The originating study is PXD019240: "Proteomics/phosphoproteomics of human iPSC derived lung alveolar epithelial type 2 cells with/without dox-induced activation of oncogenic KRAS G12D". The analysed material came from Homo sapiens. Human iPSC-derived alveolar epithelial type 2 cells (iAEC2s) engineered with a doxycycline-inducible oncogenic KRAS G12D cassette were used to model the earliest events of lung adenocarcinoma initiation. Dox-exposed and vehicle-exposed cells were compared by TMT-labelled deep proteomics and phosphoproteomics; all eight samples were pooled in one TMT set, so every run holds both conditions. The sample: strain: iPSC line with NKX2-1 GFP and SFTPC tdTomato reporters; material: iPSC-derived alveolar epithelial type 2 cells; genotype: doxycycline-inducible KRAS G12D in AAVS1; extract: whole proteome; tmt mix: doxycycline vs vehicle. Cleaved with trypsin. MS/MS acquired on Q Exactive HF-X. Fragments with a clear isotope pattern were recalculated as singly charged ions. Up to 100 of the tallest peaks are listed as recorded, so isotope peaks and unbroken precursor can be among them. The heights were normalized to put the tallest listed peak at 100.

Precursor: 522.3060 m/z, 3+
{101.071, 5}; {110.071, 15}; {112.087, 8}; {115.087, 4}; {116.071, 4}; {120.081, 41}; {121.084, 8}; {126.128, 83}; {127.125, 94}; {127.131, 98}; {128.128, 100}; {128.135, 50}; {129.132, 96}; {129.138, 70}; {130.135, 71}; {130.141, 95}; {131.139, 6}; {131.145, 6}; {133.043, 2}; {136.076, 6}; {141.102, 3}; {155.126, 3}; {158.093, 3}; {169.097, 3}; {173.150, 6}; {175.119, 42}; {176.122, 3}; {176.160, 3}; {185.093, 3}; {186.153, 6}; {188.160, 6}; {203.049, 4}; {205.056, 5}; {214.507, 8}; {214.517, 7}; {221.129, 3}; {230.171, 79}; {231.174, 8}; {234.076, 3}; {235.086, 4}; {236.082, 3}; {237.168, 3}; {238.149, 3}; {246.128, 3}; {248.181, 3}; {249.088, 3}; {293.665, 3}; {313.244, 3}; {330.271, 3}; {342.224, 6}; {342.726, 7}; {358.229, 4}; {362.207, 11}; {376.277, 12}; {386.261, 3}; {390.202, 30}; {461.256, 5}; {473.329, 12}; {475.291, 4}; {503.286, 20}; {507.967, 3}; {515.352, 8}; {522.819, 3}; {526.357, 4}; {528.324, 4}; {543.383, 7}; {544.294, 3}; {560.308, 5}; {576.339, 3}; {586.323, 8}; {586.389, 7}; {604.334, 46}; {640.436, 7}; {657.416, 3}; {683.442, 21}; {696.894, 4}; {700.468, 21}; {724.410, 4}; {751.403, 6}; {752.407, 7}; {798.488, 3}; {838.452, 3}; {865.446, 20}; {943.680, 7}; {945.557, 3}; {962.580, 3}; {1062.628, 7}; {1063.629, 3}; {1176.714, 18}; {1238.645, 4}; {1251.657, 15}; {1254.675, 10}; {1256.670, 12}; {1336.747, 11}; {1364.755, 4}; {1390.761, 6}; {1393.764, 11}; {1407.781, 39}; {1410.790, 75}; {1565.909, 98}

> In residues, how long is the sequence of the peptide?
It has 9 residues.

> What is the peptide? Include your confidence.
[TMT6plex]-C[Carbamidomethyl]LTFNPAK[TMT6plex]R
Confidence: 0.99

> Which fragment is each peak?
{"175.119": "y1", "700.468": "y4", "1062.628": "y7", "390.202": "b1", "503.286": "b2", "604.334": "b3", "751.403": "b4", "865.446": "b5", "158.093": "y1-NH3", "515.352": "y2-NH3", "586.389": "y3-NH3", "683.442": "y4-NH3", "342.224": "y4-NH3++", "586.323": "b3-H2O", "362.207": "a1", "475.291": "a2", "576.339": "a3", "526.357": "PAK[TMT6plex] internal", "112.087": "imm(R-NH3)", "120.081": "imm(F)", "133.043": "imm(C(cam))", "230.171": "whole tag", "126.128": "reporter", "127.125": "reporter", "127.131": "reporter", "128.128": "reporter", "128.135": "reporter", "129.132": "reporter", "129.138": "reporter", "130.135": "reporter", "130.141": "reporter", "131.139": "reporter", "131.145": "reporter", "121.084": "imm(F) 13C", "176.122": "y1 13C", "231.174": "whole tag 13C", "1063.629": "y7 13C"}

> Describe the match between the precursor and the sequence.
Using the theoretical m/z of 522.3060, one obtains an error of 0.0 ppm.

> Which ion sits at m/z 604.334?
At m/z 604.334 the ion is b3, which denotes the first 3 residues (CLT), charge 1+.

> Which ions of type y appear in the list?
y1, y4 and y7.